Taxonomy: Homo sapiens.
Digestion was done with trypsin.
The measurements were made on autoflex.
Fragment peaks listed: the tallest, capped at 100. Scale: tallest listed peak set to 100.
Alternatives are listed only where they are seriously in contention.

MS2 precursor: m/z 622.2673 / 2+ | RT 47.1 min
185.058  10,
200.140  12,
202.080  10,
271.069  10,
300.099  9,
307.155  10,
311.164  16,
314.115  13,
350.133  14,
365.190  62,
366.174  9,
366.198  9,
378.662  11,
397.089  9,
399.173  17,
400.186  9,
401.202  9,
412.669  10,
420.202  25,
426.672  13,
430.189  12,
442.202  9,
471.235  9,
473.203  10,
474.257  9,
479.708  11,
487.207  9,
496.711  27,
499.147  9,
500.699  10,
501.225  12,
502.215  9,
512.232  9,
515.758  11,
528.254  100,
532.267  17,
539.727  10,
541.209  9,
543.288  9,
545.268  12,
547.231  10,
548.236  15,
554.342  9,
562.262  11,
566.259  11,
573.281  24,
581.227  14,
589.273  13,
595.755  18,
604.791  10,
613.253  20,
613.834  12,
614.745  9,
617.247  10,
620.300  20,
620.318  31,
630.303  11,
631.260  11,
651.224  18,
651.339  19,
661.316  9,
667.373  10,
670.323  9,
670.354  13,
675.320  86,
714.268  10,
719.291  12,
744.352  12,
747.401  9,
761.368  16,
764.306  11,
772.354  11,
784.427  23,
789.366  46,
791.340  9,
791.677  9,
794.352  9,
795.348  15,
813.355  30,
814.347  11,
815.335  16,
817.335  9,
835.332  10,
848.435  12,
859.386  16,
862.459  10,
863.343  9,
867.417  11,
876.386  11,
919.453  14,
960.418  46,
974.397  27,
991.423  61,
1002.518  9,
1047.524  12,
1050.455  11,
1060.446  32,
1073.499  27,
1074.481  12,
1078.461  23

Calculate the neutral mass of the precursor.
Neutral mass: 1242.520 Da; formula: (m/z − 1.00728) × 2.

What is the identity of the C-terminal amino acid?
F = phenylalanine.

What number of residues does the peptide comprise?
10 residues long.

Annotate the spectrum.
{"b4": 528.254, "b5": 675.320, "b3": 365.190, "b8": 991.423, "b6": 789.366, "b9-H2O": 1060.446, "b8-NH3": 974.397, "b9": 1078.461, "parent-H2O^2": 613.253, "a6": 761.368, "y3-H2O": 350.133, "a2": 200.140, "b7-NH3^2": 430.189, "a9": 1050.455, "b7": 876.386, "b9^2": 539.727, "b8-H2O^2": 487.207}

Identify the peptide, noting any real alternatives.
- NLHYFNSDSF | secure